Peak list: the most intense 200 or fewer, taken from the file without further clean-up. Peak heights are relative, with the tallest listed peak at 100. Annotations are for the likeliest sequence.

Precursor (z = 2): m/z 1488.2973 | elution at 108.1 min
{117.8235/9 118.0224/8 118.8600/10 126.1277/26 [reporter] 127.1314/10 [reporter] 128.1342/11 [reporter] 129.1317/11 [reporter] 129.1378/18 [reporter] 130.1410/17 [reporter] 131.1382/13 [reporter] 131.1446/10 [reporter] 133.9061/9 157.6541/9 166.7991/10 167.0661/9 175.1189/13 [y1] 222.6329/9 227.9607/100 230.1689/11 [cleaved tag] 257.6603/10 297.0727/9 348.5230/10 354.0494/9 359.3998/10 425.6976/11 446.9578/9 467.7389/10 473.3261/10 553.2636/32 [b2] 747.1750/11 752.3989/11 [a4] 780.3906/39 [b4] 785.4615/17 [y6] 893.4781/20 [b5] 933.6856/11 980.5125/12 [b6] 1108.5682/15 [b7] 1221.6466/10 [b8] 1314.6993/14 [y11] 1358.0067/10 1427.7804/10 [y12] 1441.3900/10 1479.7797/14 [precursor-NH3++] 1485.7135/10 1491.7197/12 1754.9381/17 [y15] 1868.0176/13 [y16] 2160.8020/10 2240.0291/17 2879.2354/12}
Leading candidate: [TMT6plex]-YC[Carbamidomethyl]VQLSQIQAQISALEEQLQQIR
P(correct): 90%
Modifications: a TMT 6/10/11-plex tag on the N-terminus and carbamidomethylation on C2
Formula: C126[13C]4H216N35[15N]O41S
Mass error: +1.7 ppm
Protein match: Keratin, type I cytoskeletal 10 (KRT10, P13645)
Organism: Homo sapiens

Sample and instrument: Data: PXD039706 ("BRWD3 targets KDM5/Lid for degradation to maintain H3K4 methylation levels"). The sample is from Drosophila melanogaster. Recorded for this sample: material: embryos; time: 18-24 h after egg laying; extract: anti-HA immunoprecipitation; mixed conditions: BRWD3-HA IP and Oregon-R control IP, 3 replicates each. The proteins were cleaved with trypsin. Precursors were fragmented using HCD; instrument: Orbitrap Fusion.